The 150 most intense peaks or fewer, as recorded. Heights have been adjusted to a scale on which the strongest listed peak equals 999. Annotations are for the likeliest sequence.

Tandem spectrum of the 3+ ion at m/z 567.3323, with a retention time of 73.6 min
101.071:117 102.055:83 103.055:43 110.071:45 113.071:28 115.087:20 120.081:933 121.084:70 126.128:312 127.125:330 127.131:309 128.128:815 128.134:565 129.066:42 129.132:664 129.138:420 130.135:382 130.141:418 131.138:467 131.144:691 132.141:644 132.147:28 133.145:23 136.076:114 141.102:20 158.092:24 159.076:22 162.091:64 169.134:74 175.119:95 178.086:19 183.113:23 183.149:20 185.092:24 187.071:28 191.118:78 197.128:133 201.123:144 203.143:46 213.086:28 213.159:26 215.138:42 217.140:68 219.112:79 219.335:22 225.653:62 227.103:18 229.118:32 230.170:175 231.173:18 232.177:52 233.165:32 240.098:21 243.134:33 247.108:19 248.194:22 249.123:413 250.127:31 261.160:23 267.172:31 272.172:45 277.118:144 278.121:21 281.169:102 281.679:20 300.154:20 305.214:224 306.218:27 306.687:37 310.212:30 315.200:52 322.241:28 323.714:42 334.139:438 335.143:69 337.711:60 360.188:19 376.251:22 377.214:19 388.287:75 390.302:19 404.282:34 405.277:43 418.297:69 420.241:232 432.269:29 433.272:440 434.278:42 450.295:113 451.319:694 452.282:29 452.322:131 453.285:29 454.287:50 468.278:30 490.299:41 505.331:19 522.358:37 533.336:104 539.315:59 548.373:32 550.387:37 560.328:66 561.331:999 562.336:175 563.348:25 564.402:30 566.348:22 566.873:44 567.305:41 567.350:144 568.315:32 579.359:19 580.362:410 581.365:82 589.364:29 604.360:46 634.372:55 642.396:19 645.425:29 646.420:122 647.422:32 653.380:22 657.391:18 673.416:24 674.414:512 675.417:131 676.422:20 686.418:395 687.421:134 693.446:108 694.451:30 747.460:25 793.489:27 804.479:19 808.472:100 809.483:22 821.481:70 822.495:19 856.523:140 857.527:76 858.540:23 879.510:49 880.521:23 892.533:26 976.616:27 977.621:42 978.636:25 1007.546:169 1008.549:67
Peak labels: y_1 +K(+304.21) 451.319; y_2 +E 580.362; y_3 +L 693.446; y_4 +D 808.472; y_5 +A 879.510; b_1 +(+304.21)-Q 433.272; b_2 +Q 561.331; b_3 +I 674.414; b_4 +F 821.481; b_6 +AD 1007.546; y_2-H2O²⁺ 281.679; b_3-NH3 657.391; a_1 405.277; a_2 533.336; a_3 646.420; a_4 793.489; int AD-CO 159.076; int AD 187.071; int FA-CO 191.118; int DL-CO 201.123; int LE-CO 215.138; int FA 219.112; int DL 229.118; int IF-CO 233.165; int LE 243.134; int IF 261.160; int ADL 300.154; int FAD 334.139; immonium Q 101.071; immonium E 102.055; immonium F 120.081; whole tag 305.214; reporter 126.128; reporter 127.125; reporter 127.131; reporter 128.128; reporter 128.134; reporter 129.132; reporter 129.138; reporter 130.135; reporter 130.141; reporter 131.138; reporter 131.144; reporter 132.141; reporter 132.147; reporter 133.145; immonium F+i 121.084; whole tag+i 306.218; int FAD+i 335.143; b_1+i 434.278; y_1+i 452.322; b_2+i 562.336; y_2+i 581.365; a_3+i 647.422; b_3+i 675.417; b_3+2i 676.422; y_3+i 694.451; y_5+i 880.521; b_6+i 1008.549
Top candidate: (+304.21)-QQIFADLEK(+304.21) 0.99
Modified residues: a TMTpro tag on the N-terminus and a TMTpro tag on K9
Formula: C65[13C]14H128N14[15N]4O22
Theoretical neutral mass: 1698.9802 Da
Explained intensity: 72%
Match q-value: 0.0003
Neutral mass: 1698.975 Da
Order not fixed by the main ion series: none

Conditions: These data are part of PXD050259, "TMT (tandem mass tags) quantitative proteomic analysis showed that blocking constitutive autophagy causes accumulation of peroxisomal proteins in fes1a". The sample was obtained from Arabidopsis thaliana. Recorded for this sample: material: seedlings; medium: MS solid medium. Proteolysis: trypsin. Setup: Q Exactive HF, HCD.